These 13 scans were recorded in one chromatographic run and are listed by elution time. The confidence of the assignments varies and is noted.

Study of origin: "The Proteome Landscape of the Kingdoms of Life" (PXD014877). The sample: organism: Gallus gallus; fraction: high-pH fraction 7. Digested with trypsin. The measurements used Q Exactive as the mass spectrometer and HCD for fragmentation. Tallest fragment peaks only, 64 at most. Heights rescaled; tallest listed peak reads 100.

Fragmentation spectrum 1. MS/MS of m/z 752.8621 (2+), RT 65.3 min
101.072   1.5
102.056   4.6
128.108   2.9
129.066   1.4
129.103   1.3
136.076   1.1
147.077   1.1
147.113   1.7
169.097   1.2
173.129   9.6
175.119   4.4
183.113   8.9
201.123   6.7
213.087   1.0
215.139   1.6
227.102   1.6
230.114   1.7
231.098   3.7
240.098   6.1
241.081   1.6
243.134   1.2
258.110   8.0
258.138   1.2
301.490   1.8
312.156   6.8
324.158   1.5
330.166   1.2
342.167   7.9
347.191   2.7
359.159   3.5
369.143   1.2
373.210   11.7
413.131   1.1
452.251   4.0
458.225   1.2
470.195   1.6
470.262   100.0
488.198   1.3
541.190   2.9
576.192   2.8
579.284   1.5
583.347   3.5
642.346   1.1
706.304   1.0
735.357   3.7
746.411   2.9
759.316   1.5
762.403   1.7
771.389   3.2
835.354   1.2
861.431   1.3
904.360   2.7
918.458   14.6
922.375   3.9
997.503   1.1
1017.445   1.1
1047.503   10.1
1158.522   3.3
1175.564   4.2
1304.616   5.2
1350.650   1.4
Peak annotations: 147.113 is y1 +K; 373.210 is y3 +PE; 470.262 is y4 +P; 583.347 is y5 +I; 746.411 is y6 +Y; 861.431 is y7 +D; 918.458 is y8 +G; 1047.503 is y9 +E; 1175.564 is y10 +Q; 1304.616 is y11 +E; 201.123 is b2 +VT; 330.166 is b3 +E; 458.225 is b4 +Q; 759.316 is b7 +EGD; 922.375 is b8 +Y; 129.103 is y1-18; 452.251 is y4-18; 1158.522 is y10-17; 579.284 is y10-18^2; 183.113 is b2-18; 312.156 is b3-18; 904.360 is b8-18; 1017.445 is b9-18; 173.129 is a2; 213.087 is internal TE-18; 227.102 is internal PE; 230.114 is internal EQ-28; 231.098 is internal TE; 240.098 is internal EQ-18; 258.110 is internal EQ; 324.158 is internal PPE; 359.159 is internal TEQ; 488.198 is internal TEQE; 101.072 is immonium Q; 102.056 is immonium E; 136.076 is immonium Y
Proposed sequence: VTEQEGDYIPPEK, 99%
Calculated monoisotopic mass: 1503.7093 Da | Bonds covered: 10 of 12 | From protein: Pescadillo homolog (PES1, A0A8V0X2P8) | Cleavage: one end was not made by the enzyme | Residues the ladder does not order: V1-T2, P11-E12

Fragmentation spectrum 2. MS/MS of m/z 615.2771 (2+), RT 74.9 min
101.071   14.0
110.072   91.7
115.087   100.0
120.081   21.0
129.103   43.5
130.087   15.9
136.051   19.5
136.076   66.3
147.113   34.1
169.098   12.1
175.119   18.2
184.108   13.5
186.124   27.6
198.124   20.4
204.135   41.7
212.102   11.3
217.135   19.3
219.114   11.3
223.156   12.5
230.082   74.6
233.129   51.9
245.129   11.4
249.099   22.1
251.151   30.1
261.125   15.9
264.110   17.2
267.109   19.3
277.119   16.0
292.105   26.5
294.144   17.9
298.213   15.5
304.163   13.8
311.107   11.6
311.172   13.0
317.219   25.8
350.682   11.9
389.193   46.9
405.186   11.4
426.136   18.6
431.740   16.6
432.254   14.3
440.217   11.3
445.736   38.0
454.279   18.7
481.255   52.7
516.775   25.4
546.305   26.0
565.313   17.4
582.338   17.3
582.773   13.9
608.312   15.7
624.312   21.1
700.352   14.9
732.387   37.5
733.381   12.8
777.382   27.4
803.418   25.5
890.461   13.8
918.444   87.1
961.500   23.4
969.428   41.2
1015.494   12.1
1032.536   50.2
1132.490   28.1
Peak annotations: 175.119 is y1 +R; 432.254 is y4 +AVS; 546.305 is y5 +N; 732.387 is y6 +W; 803.418 is y7 +A; 918.444 is y8 +D; 311.107 is b2 +YM[+15.9949]; 426.136 is b3 +D; 245.129 is y2-17; 582.773 is parent-64^2; 136.076 is immonium Y
Proposed sequence: YM[+15.9949]DAWNAVSR at M+1, 99%
Calculated monoisotopic mass: 1227.5343 Da | Bonds covered: 6 of 9 | From protein: Mitochondrial import inner membrane translocase subunit (TIMM13, R4GGQ4) | Residues the ladder does not order: Y1-M2, A7-S9

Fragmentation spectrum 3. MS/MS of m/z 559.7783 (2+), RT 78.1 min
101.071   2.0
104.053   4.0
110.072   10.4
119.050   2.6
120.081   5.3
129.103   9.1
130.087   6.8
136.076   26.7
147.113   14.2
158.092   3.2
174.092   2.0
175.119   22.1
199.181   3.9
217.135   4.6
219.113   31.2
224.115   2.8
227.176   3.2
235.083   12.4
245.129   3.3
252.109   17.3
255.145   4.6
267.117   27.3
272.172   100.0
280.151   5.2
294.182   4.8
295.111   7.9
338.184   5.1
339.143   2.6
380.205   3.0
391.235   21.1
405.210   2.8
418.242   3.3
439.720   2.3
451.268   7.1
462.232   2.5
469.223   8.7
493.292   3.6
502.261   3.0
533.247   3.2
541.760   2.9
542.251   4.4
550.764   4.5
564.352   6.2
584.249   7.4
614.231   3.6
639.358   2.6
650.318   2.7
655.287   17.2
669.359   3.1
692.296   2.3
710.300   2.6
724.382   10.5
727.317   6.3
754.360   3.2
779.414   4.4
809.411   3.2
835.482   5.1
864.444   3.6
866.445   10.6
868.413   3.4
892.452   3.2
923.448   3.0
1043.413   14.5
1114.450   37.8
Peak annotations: 147.113 is y1 +K; 294.182 is y2 +F; 391.235 is y3 +P; 779.414 is y7; 866.445 is y8 +S; 502.261 is y9^2 +H; 252.109 is b2 +NH; 339.143 is b3 +S; 614.231 is b6 +GSM; 727.317 is b7 +L; 129.103 is y1-18; 130.087 is y1-17; 235.083 is b2-17; 710.300 is b7-17; 224.115 is a2; 550.764 is parent-17^2; 104.053 is immonium M; 110.072 is immonium H; 120.081 is immonium F
Proposed sequence: NHSGSMLPFK at M+1, 99%
Calculated monoisotopic mass: 1116.5386 Da | Bonds covered: 7 of 9 | From protein: 1-acyl-sn-glycerol-3-phosphate acyltransferase (AGPAT1, A0A8V1AP75) | Residues the ladder does not order: G4-M6

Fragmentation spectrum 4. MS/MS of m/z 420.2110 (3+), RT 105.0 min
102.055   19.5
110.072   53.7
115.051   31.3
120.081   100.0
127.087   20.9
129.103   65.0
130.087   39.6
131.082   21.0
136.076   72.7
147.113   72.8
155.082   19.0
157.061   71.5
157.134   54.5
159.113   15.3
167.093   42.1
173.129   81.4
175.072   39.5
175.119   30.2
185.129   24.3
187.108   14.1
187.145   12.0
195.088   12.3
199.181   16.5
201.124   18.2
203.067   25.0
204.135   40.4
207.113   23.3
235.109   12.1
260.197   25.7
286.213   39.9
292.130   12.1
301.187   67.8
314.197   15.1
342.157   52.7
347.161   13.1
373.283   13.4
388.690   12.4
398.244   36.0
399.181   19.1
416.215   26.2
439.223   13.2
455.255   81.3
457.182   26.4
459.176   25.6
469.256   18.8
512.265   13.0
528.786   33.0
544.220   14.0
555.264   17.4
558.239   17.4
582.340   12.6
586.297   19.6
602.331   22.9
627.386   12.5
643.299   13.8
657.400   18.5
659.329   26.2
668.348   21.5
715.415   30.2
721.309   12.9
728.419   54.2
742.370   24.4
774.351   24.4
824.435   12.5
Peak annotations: 147.113 is y1 +K; 204.135 is y2 +G; 301.187 is y3 +P; 398.244 is y4 +P; 602.331 is y6 +FG; 715.415 is y7 +L; 528.786 is y9^2 +FH[+57.0215]; 586.297 is y10^2 +D; 203.067 is b2 +SD; 544.220 is b4 +FH[+57.0215]; 129.103 is y1-18; 130.087 is y1-17; 187.108 is y2-17; 175.072 is a2; 457.182 is internal DFH[+57.0215]; 512.265 is internal H[+57.0215]LFG; 110.072 is immonium H; 120.081 is immonium F
Proposed sequence: SDFH[+57.0215]LFGPPGK, 70%

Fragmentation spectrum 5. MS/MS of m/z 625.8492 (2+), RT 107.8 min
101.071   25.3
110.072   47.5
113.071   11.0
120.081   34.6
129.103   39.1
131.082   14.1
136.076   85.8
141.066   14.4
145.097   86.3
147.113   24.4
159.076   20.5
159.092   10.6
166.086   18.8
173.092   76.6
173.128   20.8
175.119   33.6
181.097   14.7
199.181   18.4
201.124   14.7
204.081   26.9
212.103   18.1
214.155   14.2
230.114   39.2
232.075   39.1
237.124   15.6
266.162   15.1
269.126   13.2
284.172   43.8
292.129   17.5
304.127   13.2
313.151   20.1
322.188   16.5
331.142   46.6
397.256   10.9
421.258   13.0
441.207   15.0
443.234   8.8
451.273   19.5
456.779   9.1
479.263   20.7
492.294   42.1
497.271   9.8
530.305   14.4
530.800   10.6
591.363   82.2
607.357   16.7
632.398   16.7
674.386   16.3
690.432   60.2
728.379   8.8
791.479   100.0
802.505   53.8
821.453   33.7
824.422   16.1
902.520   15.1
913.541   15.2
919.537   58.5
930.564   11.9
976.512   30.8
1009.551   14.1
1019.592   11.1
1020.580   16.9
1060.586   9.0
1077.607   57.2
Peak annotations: 175.119 is y1 +R; 322.188 is y2 +F; 421.258 is y3 +V; 492.294 is y4 +A; 591.363 is y5 +V; 690.432 is y6 +V; 791.479 is y7 +T; 919.537 is y8 +Q; 1020.580 is y9 +T; 1077.607 is y10 +G; 173.092 is b2 +TA; 230.114 is b3 +G; 1060.586 is y10-17; 530.305 is y10-18^2; 212.103 is b3-18; 313.151 is b4-18; 441.207 is b5-18; 145.097 is a2; 131.082 is internal GT-28; 141.066 is internal GT-18; 159.076 is internal GT; 173.128 is internal TV-28; 201.124 is internal TV; 101.071 is immonium Q; 120.081 is immonium F
Proposed sequence: TAGTQTVVAVFR at M+1, 99%
Calculated monoisotopic mass: 1248.6826 Da | Bonds covered: 10 of 11 | From protein: Aladin WD repeat nucleoporin (AAAS, A0A8V1A1E1) | Residues the ladder does not order: T1-A2

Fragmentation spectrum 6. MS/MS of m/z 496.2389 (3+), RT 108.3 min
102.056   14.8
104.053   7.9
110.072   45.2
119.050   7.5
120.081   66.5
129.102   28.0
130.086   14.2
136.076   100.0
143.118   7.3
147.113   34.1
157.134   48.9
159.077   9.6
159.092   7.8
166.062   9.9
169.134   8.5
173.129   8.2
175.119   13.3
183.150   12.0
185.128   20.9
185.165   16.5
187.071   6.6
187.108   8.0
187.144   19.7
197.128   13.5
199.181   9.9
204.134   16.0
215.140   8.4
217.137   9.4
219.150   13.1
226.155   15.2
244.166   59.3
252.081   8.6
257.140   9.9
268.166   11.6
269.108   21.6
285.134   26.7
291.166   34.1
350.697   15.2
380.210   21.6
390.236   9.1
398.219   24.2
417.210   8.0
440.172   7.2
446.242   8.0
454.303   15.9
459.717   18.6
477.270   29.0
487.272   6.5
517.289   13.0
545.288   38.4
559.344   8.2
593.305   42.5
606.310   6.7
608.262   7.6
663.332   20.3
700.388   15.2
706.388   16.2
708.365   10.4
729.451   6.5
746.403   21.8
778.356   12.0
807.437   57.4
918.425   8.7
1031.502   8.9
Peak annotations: 147.113 is y1 +K; 204.134 is y2 +G; 291.166 is y3 +S; 390.236 is y4 +V; 477.270 is y5 +S; 606.310 is y6 +E; 663.332 is y7 +G; 778.356 is y8 +D; 285.134 is b2 +HF; 398.219 is b3 +L; 545.288 is b4 +F; 129.102 is y1-18; 130.086 is y1-17; 187.108 is y2-17; 380.210 is b3-18; 257.140 is a2; 159.077 is internal GE-28; 187.071 is internal GE; 102.056 is immonium E; 110.072 is immonium H; 120.081 is immonium F; 136.076 is immonium Y
Proposed sequence: HFLFYDGESVSGK at M+1, 99%
Calculated monoisotopic mass: 1484.6936 Da | Bonds covered: 11 of 12 | From protein: VPS26 retromer complex component A (VPS26A, A0A8V0ZRW8) | Residues the ladder does not order: H1-F2

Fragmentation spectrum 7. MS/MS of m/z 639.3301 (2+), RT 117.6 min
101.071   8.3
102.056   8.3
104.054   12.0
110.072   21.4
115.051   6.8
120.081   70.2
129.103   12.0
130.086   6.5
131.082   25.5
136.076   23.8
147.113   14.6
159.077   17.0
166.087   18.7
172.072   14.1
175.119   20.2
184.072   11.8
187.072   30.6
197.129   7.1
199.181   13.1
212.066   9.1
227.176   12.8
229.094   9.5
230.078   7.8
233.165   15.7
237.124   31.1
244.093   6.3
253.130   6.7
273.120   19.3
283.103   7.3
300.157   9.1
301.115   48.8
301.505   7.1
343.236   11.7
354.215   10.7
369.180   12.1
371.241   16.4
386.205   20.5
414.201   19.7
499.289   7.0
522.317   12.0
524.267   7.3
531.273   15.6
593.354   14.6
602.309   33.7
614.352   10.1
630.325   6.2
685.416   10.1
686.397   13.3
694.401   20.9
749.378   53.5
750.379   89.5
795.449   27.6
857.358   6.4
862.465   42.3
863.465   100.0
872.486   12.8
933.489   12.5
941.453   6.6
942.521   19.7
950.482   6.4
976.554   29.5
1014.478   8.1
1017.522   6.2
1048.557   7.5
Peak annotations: 175.119 is y1 +R; 371.241 is y3 +PV; 531.273 is y4 +C[+57.0215]; 602.309 is y5 +A; 749.378 is y6 +F; 862.465 is y7 +L; 115.051 is b2 +GG; 172.072 is b3 +G; 301.115 is b4 +E; 414.201 is b5 +I; 354.215 is y3-17; 283.103 is b4-18; 273.120 is a4; 386.205 is a5; 244.093 is internal GGE; 300.157 is internal GEI; 102.056 is immonium E; 120.081 is immonium F; 750.379 is y6 M+1; 863.465 is y7 M+1
Proposed sequence: GGGEILFAC[+57.0215]PVR at M+2, 99%
Calculated monoisotopic mass: 1274.6441 Da | Bonds covered: 9 of 11 | From protein: RNA 3'-terminal phosphate cyclase-like protein (RCL1, A0A8V0YA32) | Residues the ladder does not order: P10-V11

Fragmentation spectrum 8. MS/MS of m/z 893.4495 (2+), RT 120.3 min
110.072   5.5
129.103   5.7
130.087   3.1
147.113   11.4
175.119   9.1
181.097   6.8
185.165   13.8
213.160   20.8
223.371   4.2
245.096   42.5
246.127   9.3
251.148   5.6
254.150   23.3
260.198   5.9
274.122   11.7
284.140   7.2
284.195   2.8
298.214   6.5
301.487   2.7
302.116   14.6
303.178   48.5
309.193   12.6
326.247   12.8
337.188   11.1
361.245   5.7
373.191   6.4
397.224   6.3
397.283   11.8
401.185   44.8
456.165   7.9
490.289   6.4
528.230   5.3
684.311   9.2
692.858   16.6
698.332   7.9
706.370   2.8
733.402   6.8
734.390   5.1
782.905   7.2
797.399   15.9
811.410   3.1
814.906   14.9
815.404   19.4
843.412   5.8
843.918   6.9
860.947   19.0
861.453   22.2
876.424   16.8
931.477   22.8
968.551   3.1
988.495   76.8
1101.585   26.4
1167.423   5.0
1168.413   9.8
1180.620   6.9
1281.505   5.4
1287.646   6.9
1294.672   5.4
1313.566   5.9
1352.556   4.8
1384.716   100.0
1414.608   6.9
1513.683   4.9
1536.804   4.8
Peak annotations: 147.113 is y1 +K; 260.198 is y2 +I; 361.245 is y3 +T; 490.289 is y4 +E; 706.370 is y6 +TD; 931.477 is y8 +PQ; 988.495 is y9 +G; 1101.585 is y10 +L; 1287.646 is y11 +W; 1384.716 is y12 +P; 692.858 is y12^2; 814.906 is y14^2 +PM[+15.9949]; 843.412 is y15^2 +G; 254.150 is b3 +VGP; 401.185 is b4 +M[+15.9949]; 684.311 is b6 +PW; 797.399 is b7 +L; 130.087 is y1-17; 782.905 is y14-64^2; 337.188 is b4-64; 733.402 is b7-64; 129.103 is a2; 373.191 is a4; 860.947 is parent-64^2; 245.096 is internal PM[+15.9949]; 284.140 is internal PW; 302.116 is internal GPM[+15.9949]; 397.224 is internal PWL; 528.230 is internal PM[+15.9949]PW; 698.332 is internal PM[+15.9949]PWLG; 815.404 is y14^2 M+1; 843.918 is y15^2 M+1; 861.453 is parent-64^2 M+1
Proposed sequence: VGPM[+15.9949]PWLGPQTDETIK at M+1, 99%
Calculated monoisotopic mass: 1783.8815 Da | Bonds covered: 13 of 15 | From protein: Ferrochelatase (FECH, A0A8V0Y318) | Residues the ladder does not order: P9-Q10, T11-D12

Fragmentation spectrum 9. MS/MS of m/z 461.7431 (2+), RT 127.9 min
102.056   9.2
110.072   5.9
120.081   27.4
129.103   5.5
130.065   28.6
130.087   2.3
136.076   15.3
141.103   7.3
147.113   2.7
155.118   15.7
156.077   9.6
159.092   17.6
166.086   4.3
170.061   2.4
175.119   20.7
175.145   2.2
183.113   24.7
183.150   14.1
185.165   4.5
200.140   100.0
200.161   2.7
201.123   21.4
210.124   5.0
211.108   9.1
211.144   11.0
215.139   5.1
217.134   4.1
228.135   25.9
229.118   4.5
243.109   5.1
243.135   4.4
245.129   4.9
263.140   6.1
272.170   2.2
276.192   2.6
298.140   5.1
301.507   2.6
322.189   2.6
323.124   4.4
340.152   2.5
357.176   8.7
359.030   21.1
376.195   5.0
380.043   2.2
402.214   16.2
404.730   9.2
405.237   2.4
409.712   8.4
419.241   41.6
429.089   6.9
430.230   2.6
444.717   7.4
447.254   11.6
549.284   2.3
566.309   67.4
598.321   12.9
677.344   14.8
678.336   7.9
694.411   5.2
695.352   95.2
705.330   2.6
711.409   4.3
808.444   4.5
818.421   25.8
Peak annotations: 175.119 is y1 +R; 322.189 is y2 +F; 419.241 is y3 +P; 566.309 is y4 +F; 695.352 is y5 +E; 808.444 is y6 +L; 228.135 is b2 +NL; 357.176 is b3 +E; 402.214 is y3-17; 549.284 is y4-17; 677.344 is y5-18; 210.124 is b2-18; 211.108 is b2-17; 340.152 is b3-17; 200.140 is a2; 215.139 is internal LE-28; 217.134 is internal FP-28; 243.135 is internal LE; 245.129 is internal FP; 102.056 is immonium E; 120.081 is immonium F
Proposed sequence: NLEFPFR, 99%
Calculated monoisotopic mass: 921.4709 Da | Bonds covered: 6 of 6 | Cleavage: one end was not made by the enzyme | Residues the ladder does not order: none

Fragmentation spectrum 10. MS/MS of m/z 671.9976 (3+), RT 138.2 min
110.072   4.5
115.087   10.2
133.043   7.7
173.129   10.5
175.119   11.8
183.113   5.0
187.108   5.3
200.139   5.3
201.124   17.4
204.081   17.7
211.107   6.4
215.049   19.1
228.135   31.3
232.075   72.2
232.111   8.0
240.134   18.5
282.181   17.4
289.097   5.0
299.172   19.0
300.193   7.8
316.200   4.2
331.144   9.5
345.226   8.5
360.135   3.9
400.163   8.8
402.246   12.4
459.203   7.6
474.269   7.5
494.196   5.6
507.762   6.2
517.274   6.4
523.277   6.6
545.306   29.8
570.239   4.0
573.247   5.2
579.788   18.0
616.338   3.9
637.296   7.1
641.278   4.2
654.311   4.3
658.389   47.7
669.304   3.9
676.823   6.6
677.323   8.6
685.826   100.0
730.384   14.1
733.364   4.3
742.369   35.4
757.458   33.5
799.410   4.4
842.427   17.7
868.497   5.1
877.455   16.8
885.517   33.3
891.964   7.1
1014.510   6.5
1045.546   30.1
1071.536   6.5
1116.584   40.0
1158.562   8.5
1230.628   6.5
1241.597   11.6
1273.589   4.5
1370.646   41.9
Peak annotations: 175.119 is y1 +R; 402.246 is y3 +NI; 517.274 is y4 +D; 616.338 is y5 +V; 730.384 is y6 +N; 877.455 is y7 +F; 1014.510 is y8 +H; 507.762 is y8^2; 1071.536 is y9 +G; 1158.562 is y10 +S; 579.788 is y10^2; 1273.589 is y11 +D; 637.296 is y11^2; 1370.646 is y12 +P; 685.826 is y12^2; 742.369 is y13^2 +L; 842.427 is y15^2 +SI; 891.964 is y16^2 +V; 232.075 is b2 +AC[+57.0215]; 331.144 is b3 +V; 676.823 is y12-18^2; 733.364 is y13-18^2; 400.163 is b4-18; 204.081 is a2; 173.129 is internal SI-28; 183.113 is internal SI-18; 187.108 is internal VS; 200.139 is internal NI-28; 201.124 is internal SI; 228.135 is internal NI; 282.181 is internal VSI-18; 300.193 is internal VSI; 494.196 is internal PDSGH; 110.072 is immonium H; 133.043 is immonium C(cam); 677.323 is y12-18^2 M+1
Proposed sequence: AC[+57.0215]VSILPDSGHFNVDNIR, 99%
Calculated monoisotopic mass: 2012.9738 Da | Bonds covered: 14 of 17 | From protein: T-complex protein 1 subunit theta (CCT8, Q6EE31) | Cleavage: one end was not made by the enzyme | Residues the ladder does not order: A1-C2, S4-I5, N16-I17

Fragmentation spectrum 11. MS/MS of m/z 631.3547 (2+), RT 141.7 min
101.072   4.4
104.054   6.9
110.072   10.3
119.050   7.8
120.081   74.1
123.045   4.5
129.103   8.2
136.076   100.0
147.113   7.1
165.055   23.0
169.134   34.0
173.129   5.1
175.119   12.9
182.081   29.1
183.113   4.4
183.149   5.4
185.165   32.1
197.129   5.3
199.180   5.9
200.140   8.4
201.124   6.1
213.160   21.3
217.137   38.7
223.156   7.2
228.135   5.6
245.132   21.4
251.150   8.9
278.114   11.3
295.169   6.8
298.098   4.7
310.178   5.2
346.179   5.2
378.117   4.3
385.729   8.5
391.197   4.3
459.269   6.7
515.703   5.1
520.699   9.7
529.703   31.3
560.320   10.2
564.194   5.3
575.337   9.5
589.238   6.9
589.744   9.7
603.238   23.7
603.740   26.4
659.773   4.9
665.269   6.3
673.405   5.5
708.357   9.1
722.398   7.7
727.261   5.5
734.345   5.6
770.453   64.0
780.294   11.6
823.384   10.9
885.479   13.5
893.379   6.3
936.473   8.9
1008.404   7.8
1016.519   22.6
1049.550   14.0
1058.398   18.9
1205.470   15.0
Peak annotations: 147.113 is y1 +K; 310.178 is y2 +Y; 708.357 is y6; 823.384 is y7 +D; 936.473 is y8 +L; 1049.550 is y9 +L; 213.160 is b2 +IV; 129.103 is y1-18; 185.165 is a2; 136.076 is immonium Y
Proposed sequence: IVLLDS[-18.0106]SLEYK, 25%; alternatively IVLLDSS[-18.0106]LEYK, 25%; alternatively IVLLDSSLE[-18.0106]YK, 15%; alternatively IVLLD[-18.0106]SSLEYK, 10%

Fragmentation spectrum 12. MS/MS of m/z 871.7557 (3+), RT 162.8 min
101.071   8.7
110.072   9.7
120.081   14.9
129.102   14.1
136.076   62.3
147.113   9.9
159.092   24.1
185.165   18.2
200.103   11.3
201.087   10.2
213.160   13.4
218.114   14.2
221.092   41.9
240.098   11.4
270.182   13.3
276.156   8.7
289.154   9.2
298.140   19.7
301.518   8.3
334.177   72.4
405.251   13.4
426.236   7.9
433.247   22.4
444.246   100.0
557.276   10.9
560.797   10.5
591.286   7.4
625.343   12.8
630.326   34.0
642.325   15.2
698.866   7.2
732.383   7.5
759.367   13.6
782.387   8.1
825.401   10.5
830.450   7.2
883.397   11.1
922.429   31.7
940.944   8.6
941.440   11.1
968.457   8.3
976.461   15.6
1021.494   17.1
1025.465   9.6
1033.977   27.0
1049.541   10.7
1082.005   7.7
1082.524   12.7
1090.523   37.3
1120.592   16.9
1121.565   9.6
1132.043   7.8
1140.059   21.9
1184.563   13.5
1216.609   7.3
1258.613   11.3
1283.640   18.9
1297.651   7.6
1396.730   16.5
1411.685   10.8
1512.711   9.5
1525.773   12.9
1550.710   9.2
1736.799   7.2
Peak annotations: 147.113 is y1 +K; 276.156 is y2 +E; 444.246 is y4 +PA; 630.326 is y5 +W; 759.367 is y6 +E; 922.429 is y7 +Y; 1021.494 is y8 +V; 1184.563 is y9 +Y; 1297.651 is y10 +L; 1411.685 is y11 +N; 825.401 is y13^2 +HT; 940.944 is y16^2 +GSS; 976.461 is y17^2 +A; 1033.977 is y18^2 +D; 1090.523 is y19^2 +L; 1140.059 is y20^2 +V; 221.092 is b2 +YG; 334.177 is b3 +I; 433.247 is b4 +V; 732.383 is b7 +LDA; 129.102 is y1-18; 426.236 is y4-18; 1025.465 is y18-17^2; 1082.005 is y19-17^2; 1216.609 is y22-17^2; 1082.524 is b11-18; 405.251 is a4; 185.165 is internal IV-28; 201.087 is internal AE; 213.160 is internal IV; 270.182 is internal GIV; 298.140 is internal PAE; 110.072 is immonium H; 136.076 is immonium Y; 159.092 is immonium W; 941.440 is y16^2 M+1
Proposed sequence: YGIVLDAGSSHTNLYVYEWPAEK at M+1, 90%
Calculated monoisotopic mass: 2611.2595 Da | Bonds covered: 17 of 22 | Residues the ladder does not order: Y1-G2, G8-S10, H11-T12, P20-A21

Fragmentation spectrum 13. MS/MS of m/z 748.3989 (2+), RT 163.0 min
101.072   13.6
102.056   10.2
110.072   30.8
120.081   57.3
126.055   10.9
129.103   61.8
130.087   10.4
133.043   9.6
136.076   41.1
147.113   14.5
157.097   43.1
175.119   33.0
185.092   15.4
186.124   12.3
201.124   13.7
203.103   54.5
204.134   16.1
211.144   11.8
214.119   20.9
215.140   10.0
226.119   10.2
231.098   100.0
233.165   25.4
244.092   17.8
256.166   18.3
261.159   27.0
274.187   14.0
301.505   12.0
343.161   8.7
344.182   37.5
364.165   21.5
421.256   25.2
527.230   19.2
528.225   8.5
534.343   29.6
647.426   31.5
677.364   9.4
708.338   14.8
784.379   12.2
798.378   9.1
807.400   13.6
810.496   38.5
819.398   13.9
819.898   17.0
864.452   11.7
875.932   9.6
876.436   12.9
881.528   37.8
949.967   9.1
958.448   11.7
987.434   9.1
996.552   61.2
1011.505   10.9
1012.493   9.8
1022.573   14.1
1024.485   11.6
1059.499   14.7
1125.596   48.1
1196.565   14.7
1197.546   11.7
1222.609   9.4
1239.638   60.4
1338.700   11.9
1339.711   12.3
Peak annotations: 175.119 is y1 +R; 274.187 is y2 +V; 421.256 is y3 +F; 534.343 is y4 +L; 647.426 is y5 +I; 810.496 is y6 +Y; 881.528 is y7 +A; 996.552 is y8 +D; 1125.596 is y9 +E; 1239.638 is y10 +N; 1338.700 is y11 +V; 157.097 is b2 +GV; 256.166 is b3 +V; 1222.609 is y10-17; 129.103 is a2; 186.124 is internal VN-28; 214.119 is internal VN; 233.165 is internal LF-28; 244.092 is internal NE; 261.159 is internal LF; 343.161 is internal VNE; 102.056 is immonium E; 120.081 is immonium F; 136.076 is immonium Y; 1339.711 is y11 M+1
Proposed sequence: GVVNEDAYILFVR at M+1, 99%
Calculated monoisotopic mass: 1493.7878 Da | Bonds covered: 11 of 12 | From protein: DIS3 homolog, exosome endoribonuclease and 3'-5' exoribonuclease (DIS3, A0A8V0X405) | Residues the ladder does not order: G1-V2